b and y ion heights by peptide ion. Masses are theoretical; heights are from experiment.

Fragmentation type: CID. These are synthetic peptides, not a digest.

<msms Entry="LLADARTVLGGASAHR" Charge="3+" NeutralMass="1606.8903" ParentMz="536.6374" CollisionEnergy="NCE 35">
<peak_list>
  <peak mz="175.119" intensity="2" label="y1"/>
  <peak mz="192.111" intensity="1" label="y3 2+"/>
  <peak mz="227.175" intensity="6" label="b2"/>
  <peak mz="271.146" intensity="1" label="y5 2+"/>
  <peak mz="298.213" intensity="1" label="b3"/>
  <peak mz="299.656" intensity="2" label="y6 2+"/>
  <peak mz="312.178" intensity="2" label="y2"/>
  <peak mz="328.167" intensity="5" label="y7 2+"/>
  <peak mz="371.216" intensity="1" label="b7 2+"/>
  <peak mz="383.215" intensity="3" label="y3"/>
  <peak mz="384.709" intensity="5" label="y8 2+"/>
  <peak mz="413.239" intensity="2" label="b4"/>
  <peak mz="420.751" intensity="5" label="b8 2+"/>
  <peak mz="434.243" intensity="1" label="y9 2+"/>
  <peak mz="470.247" intensity="9" label="y4"/>
  <peak mz="477.293" intensity="3" label="b9 2+"/>
  <peak mz="484.277" intensity="2" label="b5"/>
  <peak mz="484.767" intensity="2" label="y10 2+"/>
  <peak mz="505.803" intensity="3" label="b10 2+"/>
  <peak mz="541.284" intensity="1" label="y5"/>
  <peak mz="562.818" intensity="2" label="y11 2+"/>
  <peak mz="569.833" intensity="1" label="b12 2+"/>
  <peak mz="598.306" intensity="21" label="y6"/>
  <peak mz="598.336" intensity="21" label="y12 2+"/>
  <peak mz="613.349" intensity="2" label="b13 2+"/>
  <peak mz="640.378" intensity="2" label="b6"/>
  <peak mz="648.867" intensity="1" label="b14 2+"/>
  <peak mz="655.327" intensity="21" label="y7"/>
  <peak mz="655.850" intensity="21" label="y13 2+"/>
  <peak mz="691.368" intensity="100" label="y14 2+"/>
  <peak mz="717.397" intensity="3" label="b15 2+"/>
  <peak mz="741.425" intensity="2" label="b7"/>
  <peak mz="747.910" intensity="6" label="y15 2+"/>
  <peak mz="768.411" intensity="6" label="y8"/>
  <peak mz="840.494" intensity="8" label="b8"/>
  <peak mz="867.480" intensity="1" label="y9"/>
  <peak mz="953.578" intensity="2" label="b9"/>
  <peak mz="968.527" intensity="1" label="y10"/>
  <peak mz="1010.599" intensity="1" label="b10"/>
  <peak mz="1067.621" intensity="1" label="b11"/>
  <peak mz="1138.658" intensity="1" label="b12"/>
</peak_list>
</msms>

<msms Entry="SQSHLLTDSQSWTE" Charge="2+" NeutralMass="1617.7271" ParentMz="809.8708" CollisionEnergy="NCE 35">
<peak_list>
  <peak mz="249.108" intensity="15" label="y2"/>
  <peak mz="303.130" intensity="1" label="b3"/>
  <peak mz="384.206" intensity="1" label="b7 2+"/>
  <peak mz="435.187" intensity="11" label="y3"/>
  <peak mz="440.189" intensity="3" label="b4"/>
  <peak mz="485.235" intensity="1" label="b9 2+"/>
  <peak mz="522.219" intensity="8" label="y4"/>
  <peak mz="549.265" intensity="2" label="b10 2+"/>
  <peak mz="553.273" intensity="10" label="b5"/>
  <peak mz="592.781" intensity="5" label="b11 2+"/>
  <peak mz="650.278" intensity="8" label="y5"/>
  <peak mz="658.810" intensity="3" label="y11 2+"/>
  <peak mz="666.357" intensity="39" label="b6"/>
  <peak mz="685.820" intensity="30" label="b12 2+"/>
  <peak mz="702.326" intensity="2" label="y12 2+"/>
  <peak mz="736.344" intensity="100" label="b13 2+"/>
  <peak mz="737.310" intensity="22" label="y6"/>
  <peak mz="766.355" intensity="2" label="y13 2+"/>
  <peak mz="767.405" intensity="21" label="b7"/>
  <peak mz="852.337" intensity="7" label="y7"/>
  <peak mz="882.432" intensity="39" label="b8"/>
  <peak mz="953.385" intensity="26" label="y8"/>
  <peak mz="969.464" intensity="12" label="b9"/>
  <peak mz="1066.469" intensity="7" label="y9"/>
  <peak mz="1097.522" intensity="46" label="b10"/>
  <peak mz="1179.553" intensity="3" label="y10"/>
  <peak mz="1184.554" intensity="33" label="b11"/>
  <peak mz="1316.612" intensity="1" label="y11"/>
  <peak mz="1370.634" intensity="50" label="b12"/>
  <peak mz="1403.644" intensity="3" label="y12"/>
  <peak mz="1471.681" intensity="2" label="b13"/>
</peak_list>
</msms>

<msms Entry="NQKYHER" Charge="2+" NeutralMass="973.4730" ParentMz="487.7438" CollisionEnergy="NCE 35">
<peak_list>
  <peak mz="175.119" intensity="37" label="y1"/>
  <peak mz="243.109" intensity="32" label="b2"/>
  <peak mz="302.646" intensity="5" label="y4 2+"/>
  <peak mz="304.162" intensity="16" label="y2"/>
  <peak mz="336.167" intensity="9" label="b5 2+"/>
  <peak mz="366.693" intensity="18" label="y5 2+"/>
  <peak mz="371.204" intensity="16" label="b3"/>
  <peak mz="430.722" intensity="32" label="y6 2+"/>
  <peak mz="441.220" intensity="56" label="y3"/>
  <peak mz="534.267" intensity="17" label="b4"/>
  <peak mz="604.284" intensity="100" label="y4"/>
  <peak mz="671.326" intensity="12" label="b5"/>
  <peak mz="732.379" intensity="50" label="y5"/>
  <peak mz="800.369" intensity="25" label="b6"/>
  <peak mz="860.437" intensity="3" label="y6"/>
</peak_list>
</msms>

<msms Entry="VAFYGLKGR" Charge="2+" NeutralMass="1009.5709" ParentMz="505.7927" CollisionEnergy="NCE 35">
<peak_list>
  <peak mz="171.113" intensity="6" label="b2"/>
  <peak mz="175.119" intensity="3" label="y1"/>
  <peak mz="232.140" intensity="6" label="y2"/>
  <peak mz="237.163" intensity="1" label="y4 2+"/>
  <peak mz="265.674" intensity="2" label="y5 2+"/>
  <peak mz="318.181" intensity="11" label="b3"/>
  <peak mz="347.206" intensity="13" label="y6 2+"/>
  <peak mz="360.235" intensity="9" label="y3"/>
  <peak mz="390.226" intensity="1" label="b7 2+"/>
  <peak mz="420.740" intensity="100" label="y7 2+"/>
  <peak mz="456.259" intensity="42" label="y8 2+"/>
  <peak mz="473.319" intensity="23" label="y4"/>
  <peak mz="481.245" intensity="3" label="b4"/>
  <peak mz="530.341" intensity="44" label="y5"/>
  <peak mz="538.266" intensity="2" label="b5"/>
  <peak mz="651.350" intensity="4" label="b6"/>
  <peak mz="693.404" intensity="34" label="y6"/>
  <peak mz="779.445" intensity="1" label="b7"/>
  <peak mz="836.466" intensity="2" label="b8"/>
  <peak mz="840.473" intensity="22" label="y7"/>
  <peak mz="911.510" intensity="3" label="y8"/>
</peak_list>
</msms>

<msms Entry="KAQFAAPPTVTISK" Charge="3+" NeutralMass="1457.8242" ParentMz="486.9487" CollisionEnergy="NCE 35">
<peak_list>
  <peak mz="147.113" intensity="1" label="y1"/>
  <peak mz="174.118" intensity="1" label="y3 2+"/>
  <peak mz="200.139" intensity="1" label="b2"/>
  <peak mz="234.145" intensity="1" label="y2"/>
  <peak mz="238.137" intensity="1" label="b4 2+"/>
  <peak mz="273.655" intensity="10" label="b5 2+"/>
  <peak mz="309.174" intensity="17" label="b6 2+"/>
  <peak mz="324.700" intensity="1" label="y6 2+"/>
  <peak mz="328.198" intensity="1" label="b3"/>
  <peak mz="347.229" intensity="1" label="y3"/>
  <peak mz="357.700" intensity="13" label="b7 2+"/>
  <peak mz="373.226" intensity="2" label="y7 2+"/>
  <peak mz="406.227" intensity="2" label="b8 2+"/>
  <peak mz="421.753" intensity="61" label="y8 2+"/>
  <peak mz="448.277" intensity="8" label="y4"/>
  <peak mz="456.751" intensity="1" label="b9 2+"/>
  <peak mz="457.271" intensity="5" label="y9 2+"/>
  <peak mz="475.266" intensity="10" label="b4"/>
  <peak mz="492.790" intensity="1" label="y10 2+"/>
  <peak mz="506.285" intensity="1" label="b10 2+"/>
  <peak mz="546.303" intensity="18" label="b5"/>
  <peak mz="547.345" intensity="6" label="y5"/>
  <peak mz="556.809" intensity="1" label="b11 2+"/>
  <peak mz="566.324" intensity="3" label="y11 2+"/>
  <peak mz="613.351" intensity="1" label="b12 2+"/>
  <peak mz="617.341" intensity="100" label="b6"/>
  <peak mz="630.353" intensity="17" label="y12 2+"/>
  <peak mz="648.393" intensity="2" label="y6"/>
  <peak mz="656.867" intensity="2" label="b13 2+"/>
  <peak mz="665.872" intensity="1" label="y13 2+"/>
  <peak mz="714.393" intensity="1" label="b7"/>
  <peak mz="745.445" intensity="11" label="y7"/>
  <peak mz="811.446" intensity="1" label="b8"/>
  <peak mz="842.498" intensity="6" label="y8"/>
  <peak mz="912.494" intensity="1" label="b9"/>
  <peak mz="913.535" intensity="1" label="y9"/>
</peak_list>
</msms>

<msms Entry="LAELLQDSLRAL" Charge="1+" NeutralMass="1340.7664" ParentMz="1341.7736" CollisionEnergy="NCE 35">
<peak_list>
  <peak mz="427.255" intensity="4" label="b4"/>
  <peak mz="472.324" intensity="4" label="y4"/>
  <peak mz="540.339" intensity="5" label="b5"/>
  <peak mz="559.356" intensity="95" label="y5"/>
  <peak mz="668.398" intensity="4" label="b6"/>
  <peak mz="674.383" intensity="8" label="y6"/>
  <peak mz="783.425" intensity="3" label="b7"/>
  <peak mz="802.442" intensity="4" label="y7"/>
  <peak mz="870.457" intensity="4" label="b8"/>
  <peak mz="915.526" intensity="10" label="y8"/>
  <peak mz="983.541" intensity="3" label="b9"/>
  <peak mz="1028.610" intensity="99" label="y9"/>
  <peak mz="1139.642" intensity="70" label="b10"/>
  <peak mz="1157.652" intensity="14" label="y10"/>
  <peak mz="1210.679" intensity="23" label="b11"/>
  <peak mz="1228.690" intensity="100" label="y11"/>
</peak_list>
</msms>

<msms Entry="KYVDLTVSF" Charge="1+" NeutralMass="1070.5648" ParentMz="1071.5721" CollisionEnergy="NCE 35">
<peak_list>
  <peak mz="352.187" intensity="1" label="y3"/>
  <peak mz="391.234" intensity="4" label="b3"/>
  <peak mz="453.234" intensity="1" label="y4"/>
  <peak mz="506.261" intensity="15" label="b4"/>
  <peak mz="619.345" intensity="19" label="b5"/>
  <peak mz="720.393" intensity="19" label="b6"/>
  <peak mz="780.414" intensity="3" label="y7"/>
  <peak mz="819.461" intensity="94" label="b7"/>
  <peak mz="906.493" intensity="100" label="b8"/>
  <peak mz="943.477" intensity="2" label="y8"/>
</peak_list>
</msms>

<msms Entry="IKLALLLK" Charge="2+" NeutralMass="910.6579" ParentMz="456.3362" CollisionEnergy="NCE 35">
<peak_list>
  <peak mz="147.113" intensity="1" label="y1"/>
  <peak mz="242.186" intensity="16" label="b2"/>
  <peak mz="260.197" intensity="2" label="y2"/>
  <peak mz="270.199" intensity="2" label="b5 2+"/>
  <peak mz="326.741" intensity="1" label="b6 2+"/>
  <peak mz="355.270" intensity="4" label="b3"/>
  <peak mz="373.281" intensity="2" label="y3"/>
  <peak mz="383.283" intensity="1" label="b7 2+"/>
  <peak mz="399.794" intensity="20" label="y7 2+"/>
  <peak mz="426.307" intensity="1" label="b4"/>
  <peak mz="486.365" intensity="3" label="y4"/>
  <peak mz="539.392" intensity="1" label="b5"/>
  <peak mz="557.402" intensity="15" label="y5"/>
  <peak mz="652.476" intensity="3" label="b6"/>
  <peak mz="670.486" intensity="100" label="y6"/>
  <peak mz="765.560" intensity="5" label="b7"/>
  <peak mz="798.581" intensity="5" label="y7"/>
</peak_list>
</msms>